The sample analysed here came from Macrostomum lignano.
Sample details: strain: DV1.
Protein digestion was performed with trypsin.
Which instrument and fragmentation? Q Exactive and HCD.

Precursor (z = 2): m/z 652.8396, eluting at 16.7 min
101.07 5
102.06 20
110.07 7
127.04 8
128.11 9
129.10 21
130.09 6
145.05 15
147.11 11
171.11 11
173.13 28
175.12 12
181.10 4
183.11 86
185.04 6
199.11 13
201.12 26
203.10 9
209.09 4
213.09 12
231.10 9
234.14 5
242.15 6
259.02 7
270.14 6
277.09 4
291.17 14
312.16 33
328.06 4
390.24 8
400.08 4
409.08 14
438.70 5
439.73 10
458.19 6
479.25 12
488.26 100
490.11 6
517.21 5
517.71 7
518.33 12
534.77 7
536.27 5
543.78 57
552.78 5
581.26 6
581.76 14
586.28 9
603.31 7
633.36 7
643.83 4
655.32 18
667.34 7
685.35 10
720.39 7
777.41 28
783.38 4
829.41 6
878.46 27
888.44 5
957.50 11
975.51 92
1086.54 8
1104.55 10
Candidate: VTEPTGSDKVGSK
Confidence in the match: secure, 99%
PTMs: none; Molecular formula: C54H93N15O22; Precursor error: +2.1 ppm; Matched intensity: 78%; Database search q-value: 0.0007; Residues whose order the peaks leave open: none
Explained peaks: {"Imm-E": 102.06, "y1-H2O": 129.10, "y1-NH3": 130.09, "y1": 147.11, "PT-CO internal": 171.11, "a2": 173.13, "PT-H2O internal": 181.10, "b2-H2O": 183.11, "PT internal": 199.11, "b2": 201.12, "TE-CO internal": 203.10, "TE-H2O internal": 213.09, "TE internal": 231.10, "y2": 234.14, "y3": 291.17, "b3-H2O": 312.16, "y4": 390.24, "y9²⁺": 439.73, "PTGSD internal": 458.19, "y10-H2O²⁺": 479.25, "y10²⁺": 488.26, "y5": 518.33, "b11²⁺": 536.27, "y11-H2O²⁺": 543.78, "y11²⁺": 552.78, "PTGSDK internal": 586.28, "y12²⁺": 603.31, "y6": 633.36, "prec-H2O²⁺": 643.83, "y7": 720.39, "y8": 777.41, "y9": 878.46, "y10-H2O": 957.50, "y10": 975.51, "y11-H2O": 1086.54, "y11": 1104.55}